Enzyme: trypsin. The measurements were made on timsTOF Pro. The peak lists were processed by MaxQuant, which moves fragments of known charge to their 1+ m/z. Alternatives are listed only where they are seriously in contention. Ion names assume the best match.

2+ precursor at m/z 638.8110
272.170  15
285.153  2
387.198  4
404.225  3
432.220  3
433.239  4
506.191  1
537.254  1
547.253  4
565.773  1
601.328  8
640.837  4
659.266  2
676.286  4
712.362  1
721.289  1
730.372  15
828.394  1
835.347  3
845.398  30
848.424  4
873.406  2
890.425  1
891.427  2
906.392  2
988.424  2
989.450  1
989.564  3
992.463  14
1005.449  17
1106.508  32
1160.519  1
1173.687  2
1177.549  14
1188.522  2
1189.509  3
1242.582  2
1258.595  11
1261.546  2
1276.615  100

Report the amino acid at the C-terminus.
Arginine (R)

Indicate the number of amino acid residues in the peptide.
10 residues.

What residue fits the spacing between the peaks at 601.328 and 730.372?
The gap equals 129.044 and corresponds to glutamate (E), which has a residue mass of 129.043.

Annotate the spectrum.
272.170: y2; 285.153: b3; 387.198: y3; 432.220: b4; 547.253: b5; 601.328: y4; 659.266: b6-NH3; 676.286: b6; 712.362: y5-H2O; 730.372: y5; 845.398: y6; 873.406: b7-NH3; 890.425: b7; 988.424: b8-NH3; 992.463: y7; 1005.449: b8; 1106.508: y8; 1160.519: y9-NH3; 1177.549: y9; 1276.615: prec

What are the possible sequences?
VANFDEK(hib)DPR (0.90)

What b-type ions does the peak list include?
b3, b4, b5, b6, b7 and b8.

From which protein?
Rab GDP dissociation inhibitor beta (Gdi2, Q61598), residues 147 to 156.